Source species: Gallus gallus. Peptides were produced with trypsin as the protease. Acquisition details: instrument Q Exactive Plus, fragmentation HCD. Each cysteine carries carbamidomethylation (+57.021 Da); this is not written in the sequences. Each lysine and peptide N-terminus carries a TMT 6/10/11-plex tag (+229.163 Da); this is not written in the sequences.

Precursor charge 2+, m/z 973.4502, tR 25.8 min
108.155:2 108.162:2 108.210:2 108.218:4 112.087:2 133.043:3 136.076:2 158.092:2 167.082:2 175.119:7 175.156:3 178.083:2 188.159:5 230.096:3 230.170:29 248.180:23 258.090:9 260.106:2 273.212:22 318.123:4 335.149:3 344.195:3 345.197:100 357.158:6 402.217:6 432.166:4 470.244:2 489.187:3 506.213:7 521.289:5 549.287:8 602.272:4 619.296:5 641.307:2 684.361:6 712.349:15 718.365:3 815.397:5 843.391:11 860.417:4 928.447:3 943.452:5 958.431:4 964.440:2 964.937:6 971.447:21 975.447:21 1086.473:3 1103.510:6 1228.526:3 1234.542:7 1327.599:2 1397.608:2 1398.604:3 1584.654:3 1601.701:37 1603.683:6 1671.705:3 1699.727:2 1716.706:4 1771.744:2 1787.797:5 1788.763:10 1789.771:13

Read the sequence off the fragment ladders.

Precursor m/z = 973.4502, charge = 2+, neutral mass = 1944.886 Da.

The y ladder begins at 19.018 (water plus a proton) and is read from the C-terminus:
y1 175.119: +156.101 = R
y2 335.149: +160.030 = C(+57.02)
y4 506.213: +171.064 = a gap that fits G + N (order open)
y5 619.296: +113.083 = L/I
y6 718.365: +99.069 = V
y8 975.447: +257.082 = a gap that fits C(+57.02) + P, or E + Q (order open)
y9 1103.510: +128.063 = Q
y10 1234.542: +131.032 = M
y11 1397.608: +163.066 = Y
y13 1601.701: +204.093 = a gap that fits F + G (order open)
Interval from the last y ion to the full peptide (MH+): 344.19 = perhaps D, after taking off the terminal +229.16

b ions, from the N-terminus, starting at a proton (1.007):
b1 345.197: +344.190 = perhaps D, after taking off the terminal +229.16
b2 402.217: +57.020 = G
b3 549.287: +147.070 = F
b4 712.349: +163.062 = Y
b5 843.391: +131.042 = M
b6 971.447: +128.056 = Q
b8 1228.526: +257.079 = a gap that fits C(+57.02) + P (order open)
b9 1327.599: +99.073 = V

These steps get as far as (344.190 Da)GFYMQ(257.079 Da)VL(171.064 Da)CR, leaving the gaps open. L is written for L/I.

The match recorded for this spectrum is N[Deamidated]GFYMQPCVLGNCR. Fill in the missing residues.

Gap 344.190 -> [TMT6plex]-N[Deamidated] (344.190)
Gap 257.079 -> PC[Carbamidomethyl] (257.083)
Gap 171.064 -> GN (171.064)
Total: 1944.885 Da calculated, 1944.886 Da from the precursor.

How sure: confident
Peak identities:
ion	m/z
y(1)	175.119
y(2)	335.149
y(4)	506.213
y(5)	619.296
y(6)	718.365
y(8)	975.447
y(9)	1103.510
y(10)	1234.542
y(11)	1397.608
y(13)	1601.701
b(1)	345.197
b(2)	402.217
b(3)	549.287
b(4)	712.349
b(5)	843.391
b(6)	971.447
b(8)	1228.526
b(9)	1327.599
y(1)-NH3	158.092
y(2)-NH3	318.123
y(3)-NH3	432.166
y(4)-NH3	489.187
y(5)-NH3	602.272
y(9)-NH3	1086.473
a(3)	521.289
a(5)	815.397
a(6)	943.452
precursor-H2O++	964.440
precursor-NH3++	964.937
internal PC-CO	230.096
internal PC	258.090
internal MQ	260.106
internal MQP	357.158
internal PCVL	470.244
internal PCVLGN	641.307
imm R-NH3	112.087
imm C(cam)	133.043
imm Y	136.076
intact tag	230.170
y(11) isotope	1398.604